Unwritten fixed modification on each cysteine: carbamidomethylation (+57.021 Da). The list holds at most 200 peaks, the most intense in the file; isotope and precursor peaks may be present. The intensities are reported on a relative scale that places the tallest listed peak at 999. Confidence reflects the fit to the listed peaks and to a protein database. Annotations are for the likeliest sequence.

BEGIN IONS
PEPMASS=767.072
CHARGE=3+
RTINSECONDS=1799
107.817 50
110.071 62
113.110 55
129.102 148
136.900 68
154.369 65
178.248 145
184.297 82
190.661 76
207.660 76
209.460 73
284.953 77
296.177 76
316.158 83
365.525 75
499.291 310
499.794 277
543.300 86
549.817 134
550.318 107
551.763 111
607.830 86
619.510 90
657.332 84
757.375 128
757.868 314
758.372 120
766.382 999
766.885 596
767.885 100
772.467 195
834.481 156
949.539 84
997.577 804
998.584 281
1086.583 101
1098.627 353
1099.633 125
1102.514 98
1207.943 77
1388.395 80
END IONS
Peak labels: y_6 772.467; y_8 +PQ 997.577; y_8^2 499.291; y_9 +T 1098.627; y_9^2 549.817; b_11 1102.514; b_11^2 551.763; b_6-NH3 657.332; y_8^2 isotope 499.794; y_9^2 isotope 550.318; y_8 isotope 998.584; y_9 isotope 1099.633
Putative peptide: LKDM[Oxidation]AVEAGNGVTPQQLVEKR (confidence 60%) / something else (confidence 40%)
Neutral mass: 2298.194 Da

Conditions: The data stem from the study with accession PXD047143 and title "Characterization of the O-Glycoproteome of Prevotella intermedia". The sample derives from Prevotella intermedia ATCC 25611 = DSM 20706. Proteins were proteolysed with trypsin. The instrument used was Orbitrap Fusion Lumos.